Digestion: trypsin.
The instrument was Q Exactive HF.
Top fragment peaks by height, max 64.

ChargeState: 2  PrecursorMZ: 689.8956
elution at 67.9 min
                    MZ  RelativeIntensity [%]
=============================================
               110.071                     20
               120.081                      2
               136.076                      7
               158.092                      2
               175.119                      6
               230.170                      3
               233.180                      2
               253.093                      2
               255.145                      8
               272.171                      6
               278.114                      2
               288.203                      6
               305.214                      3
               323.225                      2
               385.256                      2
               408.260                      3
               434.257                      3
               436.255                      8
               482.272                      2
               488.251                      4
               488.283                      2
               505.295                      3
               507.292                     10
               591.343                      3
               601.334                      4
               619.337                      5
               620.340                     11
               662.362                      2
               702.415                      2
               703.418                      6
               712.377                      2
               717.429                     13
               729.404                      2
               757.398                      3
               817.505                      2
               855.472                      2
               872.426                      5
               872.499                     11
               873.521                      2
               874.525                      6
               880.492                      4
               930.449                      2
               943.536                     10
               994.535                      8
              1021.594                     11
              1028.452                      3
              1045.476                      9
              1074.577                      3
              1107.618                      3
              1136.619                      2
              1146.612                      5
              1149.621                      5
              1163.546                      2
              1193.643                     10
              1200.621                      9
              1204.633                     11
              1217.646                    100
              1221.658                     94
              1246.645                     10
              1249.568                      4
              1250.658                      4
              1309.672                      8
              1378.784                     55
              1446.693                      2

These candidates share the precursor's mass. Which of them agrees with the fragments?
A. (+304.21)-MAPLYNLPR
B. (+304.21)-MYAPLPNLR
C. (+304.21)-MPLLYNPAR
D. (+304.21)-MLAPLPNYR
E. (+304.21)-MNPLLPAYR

A, namely (+304.21)-MAPLYNLPR. In terms of matched b and y ions, the counts are 12 for A, 5 for B, 3 for C, 5 for D and 4 for E.

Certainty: very high
Marked peaks:
136.076: immonium Y
158.092: y1-NH3
175.119: y1
255.145: y2-NH3
272.171: y2
305.214: tag ion
385.256: y3
408.260: a1
436.255: b1
482.272: y4-NH3
507.292: b2
662.362: y5
717.429: b4
855.472: y7-NH3
872.499: y7
880.492: b5
943.536: y8
994.535: b6
1107.618: b7
1378.784: precursor